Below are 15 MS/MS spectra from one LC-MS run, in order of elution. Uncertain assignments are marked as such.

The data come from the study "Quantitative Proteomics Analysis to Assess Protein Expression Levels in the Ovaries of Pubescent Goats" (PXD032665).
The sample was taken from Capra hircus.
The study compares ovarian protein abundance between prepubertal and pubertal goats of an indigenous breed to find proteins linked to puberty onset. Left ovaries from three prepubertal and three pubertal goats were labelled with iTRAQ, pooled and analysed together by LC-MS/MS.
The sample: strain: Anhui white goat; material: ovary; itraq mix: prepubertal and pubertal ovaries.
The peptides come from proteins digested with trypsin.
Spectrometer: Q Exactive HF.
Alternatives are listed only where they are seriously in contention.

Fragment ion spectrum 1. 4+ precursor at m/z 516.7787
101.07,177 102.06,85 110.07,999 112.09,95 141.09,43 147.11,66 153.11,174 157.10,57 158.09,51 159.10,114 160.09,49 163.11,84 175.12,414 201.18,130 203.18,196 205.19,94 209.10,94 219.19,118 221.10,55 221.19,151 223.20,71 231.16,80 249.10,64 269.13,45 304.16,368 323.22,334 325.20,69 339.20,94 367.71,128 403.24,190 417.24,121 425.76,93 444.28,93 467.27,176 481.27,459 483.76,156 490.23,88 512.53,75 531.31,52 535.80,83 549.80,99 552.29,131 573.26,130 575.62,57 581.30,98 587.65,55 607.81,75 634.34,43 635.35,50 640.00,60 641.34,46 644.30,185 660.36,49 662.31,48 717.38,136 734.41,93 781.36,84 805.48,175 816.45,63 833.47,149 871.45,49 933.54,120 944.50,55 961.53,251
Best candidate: (itraq8)-RSGSIQQM(cam)EQLNRR
Estimated probability: 0.30
Not ruled out: (itraq8)-RSGSIQQME(cam)QLNRR 0.10; another sequence or form 0.60
Observed mass: 2063.086 Da
Annotation (first sequence): imm Q (101.07); imm E (102.06); imm R-NH3 (112.09); y1-NH3+ (158.09); y1+ (175.12); b1++ (231.16); b5++ (403.24); b6++ (467.27); prec-NH3++++ (512.53); b5+ (805.48); b6+ (933.54)

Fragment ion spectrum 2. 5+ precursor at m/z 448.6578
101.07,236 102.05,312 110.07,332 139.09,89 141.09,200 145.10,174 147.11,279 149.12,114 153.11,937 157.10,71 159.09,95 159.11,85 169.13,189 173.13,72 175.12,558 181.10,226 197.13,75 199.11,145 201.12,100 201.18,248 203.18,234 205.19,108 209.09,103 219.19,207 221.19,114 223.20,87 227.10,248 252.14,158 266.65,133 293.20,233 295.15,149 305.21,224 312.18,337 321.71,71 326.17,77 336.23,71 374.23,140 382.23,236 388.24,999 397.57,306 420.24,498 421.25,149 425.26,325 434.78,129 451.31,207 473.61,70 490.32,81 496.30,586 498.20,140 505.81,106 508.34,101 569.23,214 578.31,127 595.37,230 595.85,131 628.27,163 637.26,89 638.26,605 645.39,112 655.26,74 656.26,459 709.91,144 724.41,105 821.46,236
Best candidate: (itraq8)-DTGK(itraq8)T(-h2o)PVEPEVAIHR
Estimated probability: 0.80
Not ruled out: another sequence or form 0.20
Observed mass: 2238.253 Da
Annotation: imm E (102.05); imm H (110.07); y1+ (175.12); y2-NH3+ (295.15); y2+ (312.18); internal PVE (326.17); b1+ (420.24); internal VAIH (421.25); y3+ (425.26); y4+ (496.30); b4++ (505.81); b3+ (578.31); y5+ (595.37); b6++ (595.85); b7++ (645.39); b8++ (709.91); y6+ (724.41); y7+ (821.46)

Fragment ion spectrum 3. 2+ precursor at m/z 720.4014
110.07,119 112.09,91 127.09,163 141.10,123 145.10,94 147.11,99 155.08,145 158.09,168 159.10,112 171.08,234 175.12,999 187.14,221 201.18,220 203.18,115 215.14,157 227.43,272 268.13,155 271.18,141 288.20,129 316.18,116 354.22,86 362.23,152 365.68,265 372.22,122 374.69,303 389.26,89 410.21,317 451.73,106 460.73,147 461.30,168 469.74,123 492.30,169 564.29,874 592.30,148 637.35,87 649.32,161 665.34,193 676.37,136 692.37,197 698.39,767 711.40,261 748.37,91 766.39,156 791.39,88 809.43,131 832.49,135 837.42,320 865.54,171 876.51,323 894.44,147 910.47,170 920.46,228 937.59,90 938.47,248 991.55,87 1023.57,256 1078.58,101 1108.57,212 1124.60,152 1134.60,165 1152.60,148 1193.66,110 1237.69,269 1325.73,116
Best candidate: (itraq8)-SD(cam)TTATLTIR
Estimated probability: 0.70
Not ruled out: another sequence or form 0.30
Observed mass: 1438.788 Da
Annotation: imm R-NH3 (112.09); y1-NH3+ (158.09); y1+ (175.12); y2-NH3+ (271.18); y2+ (288.20); internal TLT (316.18); y3-NH3+ (372.22); b2+ (564.29); b3+ (665.34); prec-H2O++ (711.40); b4+ (766.39); a5+ (809.43); b5+ (837.42); y8+ (876.51); a6+ (910.47); b6-H2O+ (920.46); b6+ (938.47); a8+ (1124.60); b8+ (1152.60)

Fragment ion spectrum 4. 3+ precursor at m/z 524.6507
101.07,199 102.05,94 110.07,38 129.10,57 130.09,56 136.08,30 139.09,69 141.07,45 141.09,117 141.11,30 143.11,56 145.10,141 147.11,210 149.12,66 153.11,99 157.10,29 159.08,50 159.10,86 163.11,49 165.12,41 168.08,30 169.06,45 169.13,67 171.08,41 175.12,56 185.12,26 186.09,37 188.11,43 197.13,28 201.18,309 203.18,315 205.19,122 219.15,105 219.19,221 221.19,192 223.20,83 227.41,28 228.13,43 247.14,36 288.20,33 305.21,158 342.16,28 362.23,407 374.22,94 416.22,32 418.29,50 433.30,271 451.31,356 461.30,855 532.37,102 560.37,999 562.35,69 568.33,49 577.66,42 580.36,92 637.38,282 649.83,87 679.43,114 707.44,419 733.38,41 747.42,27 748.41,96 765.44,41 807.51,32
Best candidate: (itraq8)-GVVFVQGEK(itraq8) via the M+1 peak
Estimated probability: 0.99
Chemical formula: C58[13C]14H119N17[15N]2O19
Explained intensity: 57%
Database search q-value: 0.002
Observed mass: 1570.930 Da (M+1 peak)
Annotation: imm Q (101.07); imm E (102.05); internal QG (186.09); internal VQ (228.13); internal VF (247.14); whole tag (305.21); b1+ (362.23); y4-H2O++ (374.22); a2+ (433.30); y1+ (451.31); b2+ (461.30); a3+ (532.37); b3+ (560.37); y2-H2O+ (562.35); y2+ (580.36); y3+ (637.38); b4+ (707.44); y4-H2O+ (747.42); y4-NH3+ (748.41); y4+ (765.44)

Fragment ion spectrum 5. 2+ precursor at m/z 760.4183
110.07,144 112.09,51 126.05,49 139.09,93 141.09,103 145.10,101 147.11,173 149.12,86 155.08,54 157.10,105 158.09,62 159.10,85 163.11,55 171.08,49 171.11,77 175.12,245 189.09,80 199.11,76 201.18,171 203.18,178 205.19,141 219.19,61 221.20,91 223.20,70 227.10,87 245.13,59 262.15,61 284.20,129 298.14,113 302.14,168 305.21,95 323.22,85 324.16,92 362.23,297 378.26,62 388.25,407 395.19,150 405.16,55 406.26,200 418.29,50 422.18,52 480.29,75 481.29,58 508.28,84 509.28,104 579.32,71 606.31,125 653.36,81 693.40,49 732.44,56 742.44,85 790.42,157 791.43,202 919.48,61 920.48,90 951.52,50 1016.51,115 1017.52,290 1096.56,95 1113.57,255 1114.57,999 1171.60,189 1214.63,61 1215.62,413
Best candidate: (itraq8)-TPPEAIALC(cam)SR via the M+1 peak
Estimated probability: 0.99
Chemical formula: C58[13C]7H111N18[15N]O20S
Explained intensity: 39%
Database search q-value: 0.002
Observed mass: 1518.822 Da (M+1 peak)
Annotation: imm R-NH3 (112.09); y1-NH3+ (158.09); y1+ (175.12); y2-NH3+ (245.13); y2+ (262.15); a1+ (378.26); y3-NH3+ (405.16); b1+ (406.26); y3+ (422.18); y5+ (606.31); y7+ (790.42); y7+ iso1 (791.43); y8+ (919.48); y8+ iso1 (920.48); y9+ (1016.51); y9+ iso1 (1017.52); y10-NH3+ (1096.56); y10+ (1113.57); y10+ iso1 (1114.57)

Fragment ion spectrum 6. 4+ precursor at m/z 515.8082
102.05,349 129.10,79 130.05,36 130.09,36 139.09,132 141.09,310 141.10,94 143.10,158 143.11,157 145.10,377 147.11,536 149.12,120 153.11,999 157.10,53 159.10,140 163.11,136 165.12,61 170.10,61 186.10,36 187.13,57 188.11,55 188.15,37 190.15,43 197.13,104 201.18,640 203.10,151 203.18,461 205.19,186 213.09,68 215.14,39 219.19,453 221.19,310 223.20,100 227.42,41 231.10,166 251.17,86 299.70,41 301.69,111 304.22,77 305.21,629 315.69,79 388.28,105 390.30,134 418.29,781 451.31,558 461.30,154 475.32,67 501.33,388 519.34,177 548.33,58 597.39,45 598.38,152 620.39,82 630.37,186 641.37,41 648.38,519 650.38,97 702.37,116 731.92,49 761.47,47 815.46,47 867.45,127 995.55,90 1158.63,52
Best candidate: (itraq8)-ITEIK(itraq8)D(-h2o)GDFK(itraq8)
Estimated probability: 0.50
Not ruled out: (itraq8)-ITEIK(itraq8)DGD(-h2o)FK(itraq8) 0.35
Observed mass: 2059.204 Da
Annotation (first sequence): imm E (102.05); y2++ (299.70); a1+ (390.30); b1+ (418.29); y1+ (451.31); b2-H2O+ (501.33); b2+ (519.34); b5++ (597.39); y2+ (598.38); a3+ (620.39); b3-H2O+ (630.37); y6-H2O++ (641.37); b3+ (648.38); y6++ (650.38); internal K(itraq8)D(-h2o)GD (702.37); b8++ (731.92); b4+ (761.47); y5+ (867.45)

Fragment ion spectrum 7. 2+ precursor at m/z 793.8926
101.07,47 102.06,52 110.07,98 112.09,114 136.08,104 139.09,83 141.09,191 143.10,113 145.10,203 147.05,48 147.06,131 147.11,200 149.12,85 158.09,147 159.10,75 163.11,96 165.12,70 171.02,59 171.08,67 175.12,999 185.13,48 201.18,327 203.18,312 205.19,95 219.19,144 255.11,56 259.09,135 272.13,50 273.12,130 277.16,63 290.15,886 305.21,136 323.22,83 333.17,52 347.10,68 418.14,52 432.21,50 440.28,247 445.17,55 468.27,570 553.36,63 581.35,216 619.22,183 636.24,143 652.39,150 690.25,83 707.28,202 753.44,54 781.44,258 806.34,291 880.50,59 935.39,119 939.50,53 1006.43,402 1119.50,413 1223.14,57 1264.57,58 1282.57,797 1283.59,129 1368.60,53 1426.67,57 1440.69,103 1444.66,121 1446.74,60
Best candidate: not identified
Observed mass: 1585.771 Da

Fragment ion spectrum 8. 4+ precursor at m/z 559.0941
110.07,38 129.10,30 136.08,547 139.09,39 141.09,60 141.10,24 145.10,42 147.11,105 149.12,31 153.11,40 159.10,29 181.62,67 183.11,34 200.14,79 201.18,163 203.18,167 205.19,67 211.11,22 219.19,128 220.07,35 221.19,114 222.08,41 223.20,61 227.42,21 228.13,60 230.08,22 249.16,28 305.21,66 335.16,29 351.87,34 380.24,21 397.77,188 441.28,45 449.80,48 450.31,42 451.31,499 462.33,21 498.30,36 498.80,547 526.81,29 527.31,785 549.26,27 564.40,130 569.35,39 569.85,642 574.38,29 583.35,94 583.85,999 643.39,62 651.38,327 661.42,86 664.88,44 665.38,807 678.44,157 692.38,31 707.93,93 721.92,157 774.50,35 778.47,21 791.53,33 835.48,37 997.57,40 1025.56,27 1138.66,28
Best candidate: (itraq8)-K(itraq8)SD(cam)GIYIINLK(itraq8)
Estimated probability: 0.65
Not ruled out: another sequence or form 0.35
Observed mass: 2232.347 Da
Annotation: imm Y (136.08); internal IN-CO (200.14); internal IN (228.13); whole tag (305.21); y1+ (451.31); b3++ (498.80); b4++ (527.31); y2+ (564.40); b5++ (583.85); y3-NH3+ (661.42); b6++ (665.38); y3+ (678.44); b7++ (721.92); y4-NH3+ (774.50); b8++ (778.47); y4+ (791.53); b9++ (835.48)

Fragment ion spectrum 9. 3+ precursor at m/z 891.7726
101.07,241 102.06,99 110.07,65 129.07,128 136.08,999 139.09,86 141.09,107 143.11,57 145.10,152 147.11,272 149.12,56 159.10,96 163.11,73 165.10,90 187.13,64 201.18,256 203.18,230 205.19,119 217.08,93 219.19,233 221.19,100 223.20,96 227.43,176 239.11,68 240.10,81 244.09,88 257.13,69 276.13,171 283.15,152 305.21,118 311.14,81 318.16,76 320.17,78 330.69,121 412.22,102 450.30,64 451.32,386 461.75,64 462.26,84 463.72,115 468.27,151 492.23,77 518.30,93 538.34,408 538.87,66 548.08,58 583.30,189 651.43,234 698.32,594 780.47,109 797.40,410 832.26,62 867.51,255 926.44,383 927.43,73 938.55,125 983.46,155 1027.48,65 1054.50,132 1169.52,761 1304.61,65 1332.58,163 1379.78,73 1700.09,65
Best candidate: (itraq8)-YDDVEGAN(deam)YFQQASELSK(itraq8)
Estimated probability: 0.90
Chemical formula: C104[13C]14H177N27[15N]2O41
Explained intensity: 63%
Observed mass: 2672.296 Da
Annotation: imm Q (101.07); imm E (102.06); internal GA (129.07); imm Y (136.08); internal SE (217.08); internal GAN(deam) (244.09); internal FQ (276.13); internal YF-CO (283.15); whole tag (305.21); internal YF (311.14); y1+ (451.32); b1+ (468.27); y2+ (538.34); b2+ (583.30); y3+ (651.43); b3+ (698.32); y4+ (780.47); b4+ (797.40); y5+ (867.51); b5+ (926.44); y6+ (938.55); b6+ (983.46); b7+ (1054.50); b8+ (1169.52); b9+ (1332.58)

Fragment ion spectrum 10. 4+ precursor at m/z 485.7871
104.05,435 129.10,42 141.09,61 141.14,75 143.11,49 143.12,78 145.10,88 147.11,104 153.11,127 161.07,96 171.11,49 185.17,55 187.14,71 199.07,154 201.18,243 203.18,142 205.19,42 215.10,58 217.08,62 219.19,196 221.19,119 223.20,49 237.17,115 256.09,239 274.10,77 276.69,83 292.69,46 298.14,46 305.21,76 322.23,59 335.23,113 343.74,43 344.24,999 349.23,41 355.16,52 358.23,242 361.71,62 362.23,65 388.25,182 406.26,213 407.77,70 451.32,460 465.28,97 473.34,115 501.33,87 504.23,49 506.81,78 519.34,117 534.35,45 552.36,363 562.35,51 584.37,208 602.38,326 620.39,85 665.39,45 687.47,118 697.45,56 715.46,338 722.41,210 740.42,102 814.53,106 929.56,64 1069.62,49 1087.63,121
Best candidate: (itraq8)-TLT(-h2o)IVDTGIGMTK(itraq8)
Estimated probability: 0.45
Not ruled out: (itraq8)-TLT(-h2o)LVDTGIGMTK(itraq8) 0.45
Observed mass: 1939.119 Da
Annotation (first sequence): imm M (104.05); internal GI (171.11); internal DT-H2O (199.07); internal VD (215.10); internal DT (217.08); internal DTG-H2O (256.09); internal DTG (274.10); y2++ (276.69); y4-H2O++ (361.71); b1+ (406.26); y1+ (451.32); b2-H2O+ (501.33); b2+ (519.34); y2-H2O+ (534.35); y2+ (552.36); b3-H2O+ (584.37); b3+ (602.38); y3-H2O+ (665.39); a4+ (687.47); b4-H2O+ (697.45); b4+ (715.46); y4-H2O+ (722.41); y4+ (740.42); b5+ (814.53); b6+ (929.56); b8-H2O+ (1069.62); b8+ (1087.63)

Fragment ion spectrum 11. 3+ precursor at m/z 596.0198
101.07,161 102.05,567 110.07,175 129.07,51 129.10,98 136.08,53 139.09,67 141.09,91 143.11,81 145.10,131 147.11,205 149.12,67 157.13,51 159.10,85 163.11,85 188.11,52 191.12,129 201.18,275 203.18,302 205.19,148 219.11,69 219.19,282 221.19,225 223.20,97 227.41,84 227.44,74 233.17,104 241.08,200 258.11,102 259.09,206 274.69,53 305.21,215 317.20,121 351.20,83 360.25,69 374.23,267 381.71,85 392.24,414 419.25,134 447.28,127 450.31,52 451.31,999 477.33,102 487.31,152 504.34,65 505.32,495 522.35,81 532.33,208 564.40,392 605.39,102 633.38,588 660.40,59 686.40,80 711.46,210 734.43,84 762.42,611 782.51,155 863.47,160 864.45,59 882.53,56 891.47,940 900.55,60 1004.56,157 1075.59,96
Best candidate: (itraq8)-SLQEEIAFLK(itraq8)
Estimated probability: 0.99
Chemical formula: C68[13C]14H136N18[15N]2O23
Explained intensity: 58%
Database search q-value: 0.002
Observed mass: 1785.038 Da
Annotation: imm Q (101.07); imm E (102.05); internal AF-CO (191.12); internal AF (219.11); internal QE (258.11); whole tag (305.21); b1+ (392.24); y1+ (451.31); a2+ (477.33); b2-H2O+ (487.31); b2+ (505.32); y2+ (564.40); a3+ (605.39); b3+ (633.38); y3+ (711.46); a4+ (734.43); b4+ (762.42); y4+ (782.51); a5+ (863.47); b5+ (891.47); b6+ (1004.56); b7+ (1075.59)

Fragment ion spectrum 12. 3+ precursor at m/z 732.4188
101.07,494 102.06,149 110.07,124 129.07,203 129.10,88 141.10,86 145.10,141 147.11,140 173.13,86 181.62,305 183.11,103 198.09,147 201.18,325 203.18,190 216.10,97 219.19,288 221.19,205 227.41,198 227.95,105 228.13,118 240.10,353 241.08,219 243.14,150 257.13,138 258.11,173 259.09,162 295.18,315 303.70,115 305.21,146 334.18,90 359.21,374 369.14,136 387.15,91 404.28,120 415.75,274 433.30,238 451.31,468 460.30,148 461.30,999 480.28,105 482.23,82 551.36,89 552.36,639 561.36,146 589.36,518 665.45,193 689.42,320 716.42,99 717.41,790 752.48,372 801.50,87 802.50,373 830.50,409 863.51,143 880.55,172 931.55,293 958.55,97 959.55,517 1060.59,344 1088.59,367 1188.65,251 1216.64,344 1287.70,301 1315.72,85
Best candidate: not identified
Observed mass: 2194.235 Da

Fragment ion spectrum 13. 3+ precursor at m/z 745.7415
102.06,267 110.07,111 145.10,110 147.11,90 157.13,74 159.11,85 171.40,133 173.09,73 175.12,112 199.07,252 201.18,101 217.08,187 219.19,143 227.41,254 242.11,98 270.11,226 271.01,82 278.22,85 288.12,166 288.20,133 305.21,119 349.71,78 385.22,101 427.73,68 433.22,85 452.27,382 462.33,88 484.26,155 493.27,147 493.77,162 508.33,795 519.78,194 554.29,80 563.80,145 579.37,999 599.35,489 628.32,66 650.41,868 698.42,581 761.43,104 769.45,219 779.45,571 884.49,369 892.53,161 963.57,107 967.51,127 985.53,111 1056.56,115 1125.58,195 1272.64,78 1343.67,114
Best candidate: unidentified
Observed mass: 2234.203 Da

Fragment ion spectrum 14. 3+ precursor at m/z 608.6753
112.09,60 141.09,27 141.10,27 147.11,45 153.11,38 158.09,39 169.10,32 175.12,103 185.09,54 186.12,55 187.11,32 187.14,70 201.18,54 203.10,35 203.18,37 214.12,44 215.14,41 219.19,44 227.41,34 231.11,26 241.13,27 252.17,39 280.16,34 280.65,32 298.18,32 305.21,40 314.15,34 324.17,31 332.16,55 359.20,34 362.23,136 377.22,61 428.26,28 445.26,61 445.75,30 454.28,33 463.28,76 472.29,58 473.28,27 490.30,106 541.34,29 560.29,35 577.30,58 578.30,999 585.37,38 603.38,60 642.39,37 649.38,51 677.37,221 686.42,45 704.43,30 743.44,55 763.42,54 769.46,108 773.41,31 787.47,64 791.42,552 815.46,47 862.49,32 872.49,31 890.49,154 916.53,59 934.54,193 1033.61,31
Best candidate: (itraq8)-GTDVNVFT(-h2o)TILTTR
Estimated probability: 0.55
Not ruled out: (itraq8)-GTDVNVFTT(-h2o)ILTTR 0.30; (itraq8)-GTDVNVFTTILTT(-h2o)R 0.05
Observed mass: 1823.004 Da
Annotation (first sequence): imm R-NH3 (112.09); y1-NH3+ (158.09); y1+ (175.12); internal T(-h2o)T (185.09); internal VN-CO (186.12); internal TI-CO (187.14); internal TT (203.10); internal VN (214.12); internal TI (215.14); internal FT(-h2o) (231.11); internal T(-h2o)TI-H2O (280.16); internal T(-h2o)TI (298.18); internal FT(-h2o)T-H2O (314.15); internal FT(-h2o)T (332.16); y3-H2O+ (359.20); b1+ (362.23); y3+ (377.22); b2-H2O+ (445.26); b2+ (463.28); y4-H2O+ (472.29); y4-NH3+ (473.28); y4+ (490.30); b3-H2O+ (560.29); b3+ (578.30); y5-H2O+ (585.37); y5+ (603.38); a4+ (649.38); b4+ (677.37); y6-H2O+ (686.42); y6+ (704.43); a5+ (763.42); y7-H2O+ (769.46); b5-H2O+ (773.41); y7+ (787.47); b5+ (791.42); a6+ (862.49); b6-H2O+ (872.49); b6+ (890.49); y8-H2O+ (916.53); y8+ (934.54); y9+ (1033.61)

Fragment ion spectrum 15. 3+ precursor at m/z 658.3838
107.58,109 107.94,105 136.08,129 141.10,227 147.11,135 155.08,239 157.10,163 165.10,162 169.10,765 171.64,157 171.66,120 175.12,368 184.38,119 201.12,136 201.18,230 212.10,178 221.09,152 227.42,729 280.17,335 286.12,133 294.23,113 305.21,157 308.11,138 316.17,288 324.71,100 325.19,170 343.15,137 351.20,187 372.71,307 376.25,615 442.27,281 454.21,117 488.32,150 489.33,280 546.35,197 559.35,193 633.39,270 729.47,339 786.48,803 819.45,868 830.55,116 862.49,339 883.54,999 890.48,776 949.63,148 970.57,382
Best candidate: (itraq8)-ALGSEGALSPGGLASLLR
Estimated probability: 0.99
Chemical formula: C79[13C]7H149N24[15N]O27
Explained intensity: 58%
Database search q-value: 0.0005
Observed mass: 1972.130 Da
Annotation: internal PG (155.08); y1+ (175.12); internal LS (201.12); internal PGG (212.10); internal PGGL (325.19); b1+ (376.25); y9++ (442.27); y4+ (488.32); b2+ (489.33); b3+ (546.35); y5+ (559.35); b4+ (633.39); y7+ (729.47); y8+ (786.48); b6+ (819.45); a7+ (862.49); y9+ (883.54); b7+ (890.48); y10+ (970.57)